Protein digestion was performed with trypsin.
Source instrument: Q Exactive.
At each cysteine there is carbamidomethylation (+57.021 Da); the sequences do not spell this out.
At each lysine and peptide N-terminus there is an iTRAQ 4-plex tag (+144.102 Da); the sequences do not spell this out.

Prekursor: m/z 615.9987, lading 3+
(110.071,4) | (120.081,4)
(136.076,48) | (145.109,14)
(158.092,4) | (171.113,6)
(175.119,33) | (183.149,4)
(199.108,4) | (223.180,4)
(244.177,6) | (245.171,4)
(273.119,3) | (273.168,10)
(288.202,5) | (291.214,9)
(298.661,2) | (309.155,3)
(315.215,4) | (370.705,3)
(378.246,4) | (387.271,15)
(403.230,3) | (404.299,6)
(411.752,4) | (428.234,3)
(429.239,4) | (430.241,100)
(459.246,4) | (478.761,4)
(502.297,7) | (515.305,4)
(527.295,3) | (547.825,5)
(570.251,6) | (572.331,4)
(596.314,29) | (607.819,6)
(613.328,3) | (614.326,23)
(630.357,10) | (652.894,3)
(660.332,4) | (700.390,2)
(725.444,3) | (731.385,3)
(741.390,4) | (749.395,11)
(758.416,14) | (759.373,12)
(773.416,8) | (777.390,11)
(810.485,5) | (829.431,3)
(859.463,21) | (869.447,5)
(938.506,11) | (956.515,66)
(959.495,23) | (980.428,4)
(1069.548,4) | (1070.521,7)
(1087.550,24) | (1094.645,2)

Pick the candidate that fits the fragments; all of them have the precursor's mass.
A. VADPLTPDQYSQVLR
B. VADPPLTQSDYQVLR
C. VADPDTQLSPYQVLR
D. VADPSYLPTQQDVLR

It is D, VADPSYLPTQQDVLR.

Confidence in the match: 99%
Fragment ions: 136.08 [Y immonium], 145.11 [tag ion], 158.09 [y1-NH3+], 171.11 [PT-CO internal], 175.12 [y1+], 199.11 [PT internal], 244.18 [b1+], 288.20 [y2+], 315.22 [b2+], 370.71 [y6-H2O++], 387.27 [y3+], 430.24 [b3+], 478.76 [y8++], 502.30 [y4+], 527.30 [b4+], 570.25 [PTQQD internal], 596.31 [b5-H2O+], 613.33 [y5-NH3+], 614.33 [b5+], 630.36 [y5+], 741.39 [y6-NH3+], 749.40 [a6+], 758.42 [y6+], 759.37 [b6-H2O+], 777.39 [b6+], 859.46 [y7+], 938.51 [y8-H2O+], 956.52 [y8+]